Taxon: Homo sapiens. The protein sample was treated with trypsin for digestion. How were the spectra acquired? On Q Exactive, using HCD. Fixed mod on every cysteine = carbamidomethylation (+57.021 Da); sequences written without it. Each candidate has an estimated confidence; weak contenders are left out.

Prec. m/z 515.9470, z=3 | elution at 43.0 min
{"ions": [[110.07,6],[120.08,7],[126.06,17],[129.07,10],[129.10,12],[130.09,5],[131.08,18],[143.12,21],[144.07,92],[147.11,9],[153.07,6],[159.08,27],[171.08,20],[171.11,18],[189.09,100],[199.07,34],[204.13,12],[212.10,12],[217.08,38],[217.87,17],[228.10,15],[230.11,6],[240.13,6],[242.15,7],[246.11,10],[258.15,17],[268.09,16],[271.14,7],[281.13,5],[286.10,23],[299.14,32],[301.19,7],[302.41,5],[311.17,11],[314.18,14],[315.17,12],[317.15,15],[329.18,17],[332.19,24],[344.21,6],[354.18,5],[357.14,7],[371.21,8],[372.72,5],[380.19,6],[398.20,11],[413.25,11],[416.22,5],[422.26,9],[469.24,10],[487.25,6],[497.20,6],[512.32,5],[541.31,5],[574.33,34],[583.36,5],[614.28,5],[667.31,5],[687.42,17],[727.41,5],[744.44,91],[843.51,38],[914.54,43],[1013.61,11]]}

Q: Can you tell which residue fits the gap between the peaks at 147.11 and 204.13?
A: The gap amounts to 57.02; the matching residue is glycine (G) at residue mass 57.02.

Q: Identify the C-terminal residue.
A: That is lysine (K).

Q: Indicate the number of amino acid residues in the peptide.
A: The peptide is 15 residues long.

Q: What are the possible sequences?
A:
  DTSASAVAVGLK(gg)QGK, 0.99

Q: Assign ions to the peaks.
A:
y(1)-H2O	129.10
y(1)-NH3	130.09
internal SA-CO	131.08
internal AV-CO	143.12
y(1)	147.11
internal SA	159.08
internal AV	171.11
a(2)	189.09
b(2)-H2O	199.07
y(2)	204.13
internal ASA-H2O	212.10
b(2)	217.08
internal SAS-H2O	228.10
internal ASA	230.11
internal SAV-H2O	240.13
internal AVA	242.15
internal SAS	246.11
internal SAV	258.15
b(3)-H2O	286.10
y(3)-H2O	314.18
y(3)-NH3	315.17
internal SASA	317.15
internal ASAV	329.18
y(3)	332.19
y(5)(2+)	344.21
b(4)-H2O	357.14
internal K(gg)Q	371.21
y(6)(2+)	372.72
internal GLK(gg)	413.25
y(7)(2+)	422.26
internal VGLK(gg)	512.32
internal GLK(gg)Q	541.31
y(4)	574.33
b(7)-H2O	614.28
y(5)	687.42
y(6)-NH3	727.41
y(6)	744.44
y(7)	843.51
y(8)	914.54
y(9)	1013.61

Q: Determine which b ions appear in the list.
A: b2.

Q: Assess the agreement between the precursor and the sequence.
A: +2.2 ppm, based on a calculated m/z of 515.9459.

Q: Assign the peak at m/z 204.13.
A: Assignment for m/z 204.13: y(2), i.e. the last 2 residues (GK), charge 1+.